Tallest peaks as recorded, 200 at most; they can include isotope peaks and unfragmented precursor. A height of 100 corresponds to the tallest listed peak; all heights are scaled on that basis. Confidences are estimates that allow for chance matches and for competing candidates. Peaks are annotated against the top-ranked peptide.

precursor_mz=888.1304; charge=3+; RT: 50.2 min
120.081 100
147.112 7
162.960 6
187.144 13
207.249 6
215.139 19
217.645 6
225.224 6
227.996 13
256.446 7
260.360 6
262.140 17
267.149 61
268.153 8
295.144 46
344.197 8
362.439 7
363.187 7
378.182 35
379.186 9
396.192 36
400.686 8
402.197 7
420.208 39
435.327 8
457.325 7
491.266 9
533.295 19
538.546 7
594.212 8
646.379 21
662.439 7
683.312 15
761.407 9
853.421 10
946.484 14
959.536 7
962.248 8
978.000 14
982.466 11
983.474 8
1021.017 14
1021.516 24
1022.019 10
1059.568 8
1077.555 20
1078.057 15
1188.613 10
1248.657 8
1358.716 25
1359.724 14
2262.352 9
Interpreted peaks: 120.081: imm(F), 147.112: y1, 187.144: internal-TL-CO, 215.139: internal-TL, 262.140: y2, 267.149: y5++, 295.144: b2, 363.187: y3, 378.182: b3-H2O, 379.186: b3-H2O M+1, 396.192: b3, 402.197: y4-H2O, 420.208: y4, 491.266: b4-H2O, 533.295: y5, 646.379: y6, 761.407: y7, 946.484: y9, 1021.017: y20++, 1021.516: y20++ M+1, 1022.019: y20++ M+2, 1059.568: y10, 1077.555: y21++, 1078.057: y21++ M+1, 1188.613: y11, 1358.716: y13, 1359.724: y13 M+1
Putative peptide: FFTLLSGSLNSHGLELNADILGTDK, firm, 99%
PTMs: none
Error: +1.6 ppm
Intensity explained: 74%
Backbone bonds with an ion: 15 of 24
Observed mass: 2661.369 Da
Order not shown by the fragments: S6-H12, G13-L14, N17-A18

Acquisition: Proteolysis was carried out with trypsin. Spectra from Q Exactive.